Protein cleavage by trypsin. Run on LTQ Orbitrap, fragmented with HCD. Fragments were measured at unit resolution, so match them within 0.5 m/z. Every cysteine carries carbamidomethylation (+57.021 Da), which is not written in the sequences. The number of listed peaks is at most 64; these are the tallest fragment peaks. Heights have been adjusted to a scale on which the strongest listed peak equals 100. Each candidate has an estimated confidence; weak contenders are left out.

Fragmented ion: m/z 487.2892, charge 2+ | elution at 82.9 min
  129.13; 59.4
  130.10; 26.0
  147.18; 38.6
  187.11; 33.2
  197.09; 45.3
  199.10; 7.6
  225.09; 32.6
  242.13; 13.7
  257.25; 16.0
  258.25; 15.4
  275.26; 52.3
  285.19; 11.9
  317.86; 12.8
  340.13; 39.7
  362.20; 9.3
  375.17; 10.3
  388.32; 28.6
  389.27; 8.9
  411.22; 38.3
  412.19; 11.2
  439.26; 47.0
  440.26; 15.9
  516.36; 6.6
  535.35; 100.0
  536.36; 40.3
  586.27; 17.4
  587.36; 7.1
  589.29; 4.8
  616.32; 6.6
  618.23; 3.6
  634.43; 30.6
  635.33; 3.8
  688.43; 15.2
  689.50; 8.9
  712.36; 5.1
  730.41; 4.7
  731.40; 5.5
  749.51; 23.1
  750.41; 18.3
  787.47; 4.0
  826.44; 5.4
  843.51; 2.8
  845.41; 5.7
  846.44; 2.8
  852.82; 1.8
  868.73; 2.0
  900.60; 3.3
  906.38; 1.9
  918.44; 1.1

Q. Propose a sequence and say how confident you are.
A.
1. (pyro)-QLDVFIKK	0.99

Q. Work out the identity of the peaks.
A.
mz,ion
535.35,y4
129.13,y1-18
275.26,y2
439.26,b4
197.09,a2
536.36,y4 M+1
340.13,b3
147.18,y1
225.09,b2
634.43,y5
388.32,y3
749.51,y6
586.27,b5
257.25,y2-18
440.26,b4 M+1
317.86,y5^2
375.17,y6^2
389.27,y3 M+1
587.36,b5 M+1
731.40,y6-18
635.33,y5 M+1

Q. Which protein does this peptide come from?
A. Betaine--homocysteine S-methyltransferase 1 (bhmt, Q32LQ4), residues 139 to 146.

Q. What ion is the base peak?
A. What appears at m/z 535.35 is y4, namely the last 4 residues (FIKK), charge 1+.